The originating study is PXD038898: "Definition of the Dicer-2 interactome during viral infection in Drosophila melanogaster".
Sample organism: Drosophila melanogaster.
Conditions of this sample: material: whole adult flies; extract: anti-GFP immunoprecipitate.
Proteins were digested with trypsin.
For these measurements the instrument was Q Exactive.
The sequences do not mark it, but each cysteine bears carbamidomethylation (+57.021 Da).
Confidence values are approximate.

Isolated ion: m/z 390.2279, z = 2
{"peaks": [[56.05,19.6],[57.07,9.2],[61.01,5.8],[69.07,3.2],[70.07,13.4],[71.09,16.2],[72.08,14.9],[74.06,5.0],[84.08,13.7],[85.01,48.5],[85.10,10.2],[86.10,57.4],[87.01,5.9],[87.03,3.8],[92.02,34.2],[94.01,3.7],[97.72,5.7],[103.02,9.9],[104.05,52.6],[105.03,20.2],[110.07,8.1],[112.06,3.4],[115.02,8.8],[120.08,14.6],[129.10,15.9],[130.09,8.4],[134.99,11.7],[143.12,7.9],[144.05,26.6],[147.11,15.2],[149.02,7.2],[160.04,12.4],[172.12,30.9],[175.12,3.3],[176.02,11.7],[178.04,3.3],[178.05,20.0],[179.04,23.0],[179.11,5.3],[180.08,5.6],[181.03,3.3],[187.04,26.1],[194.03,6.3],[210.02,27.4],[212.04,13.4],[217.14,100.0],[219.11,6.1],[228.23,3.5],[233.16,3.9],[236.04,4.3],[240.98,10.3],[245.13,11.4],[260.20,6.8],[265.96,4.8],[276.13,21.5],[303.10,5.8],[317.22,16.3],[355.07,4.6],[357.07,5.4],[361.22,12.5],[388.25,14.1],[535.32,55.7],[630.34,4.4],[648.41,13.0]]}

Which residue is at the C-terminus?
The residue is lysine (K).

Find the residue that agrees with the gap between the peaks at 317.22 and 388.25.
Between the peaks lies a gap of 71.03, matching alanine (A), for which the residue mass is 71.04.

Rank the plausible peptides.
1. MIFAGLK, probability 0.95
2. MIFAGIK, probability 0.05
I/L variants: identical fragment masses.

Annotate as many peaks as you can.
84.08,imm K-NH3
86.10,imm L/I
104.05,imm M
120.08,imm F
129.10,y1-H2O
130.09,y1-NH3
147.11,y1
217.14,a2
245.13,b2
260.20,y2
276.13,internal FAG
317.22,y3
388.25,y4
535.32,y5
648.41,y6

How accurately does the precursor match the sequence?
The calculated m/z equals 390.2278; accordingly, the error equals +0.1 ppm.

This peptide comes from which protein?
Cytochrome c-2 (Cyt-c-p, P84029), residues 85 to 91; number of other genes with the same peptide: 2.